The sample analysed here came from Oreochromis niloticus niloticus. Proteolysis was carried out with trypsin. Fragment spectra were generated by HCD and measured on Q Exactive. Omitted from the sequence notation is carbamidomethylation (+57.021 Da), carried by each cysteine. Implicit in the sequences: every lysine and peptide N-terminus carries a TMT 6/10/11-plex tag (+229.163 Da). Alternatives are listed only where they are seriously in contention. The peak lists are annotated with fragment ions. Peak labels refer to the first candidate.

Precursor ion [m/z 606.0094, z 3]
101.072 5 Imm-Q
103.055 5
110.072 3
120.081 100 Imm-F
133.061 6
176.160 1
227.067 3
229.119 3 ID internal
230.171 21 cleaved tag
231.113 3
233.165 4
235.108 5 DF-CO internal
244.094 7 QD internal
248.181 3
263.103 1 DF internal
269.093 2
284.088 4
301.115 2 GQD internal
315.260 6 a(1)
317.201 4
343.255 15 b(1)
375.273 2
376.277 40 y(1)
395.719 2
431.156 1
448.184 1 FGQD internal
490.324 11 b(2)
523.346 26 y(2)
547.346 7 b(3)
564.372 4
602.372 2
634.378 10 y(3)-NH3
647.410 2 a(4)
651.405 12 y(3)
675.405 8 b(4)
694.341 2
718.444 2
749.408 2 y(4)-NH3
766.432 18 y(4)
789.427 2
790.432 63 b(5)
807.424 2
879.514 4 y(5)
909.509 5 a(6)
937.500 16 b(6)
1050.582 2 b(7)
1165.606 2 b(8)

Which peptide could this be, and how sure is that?
* IFGQDFIDQFK 0.99

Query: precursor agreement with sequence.
theoretical_mz=606.0064; error=+5.0 ppm.

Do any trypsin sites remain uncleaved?
No missed sites.

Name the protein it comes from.
Heat shock 70 kDa protein 12A (HSPA12A, A0A669BMA4), residues 360 to 370.

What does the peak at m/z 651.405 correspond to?
At m/z 651.405: y(3), corresponding to the last 3 residues (QFK), charge 1+.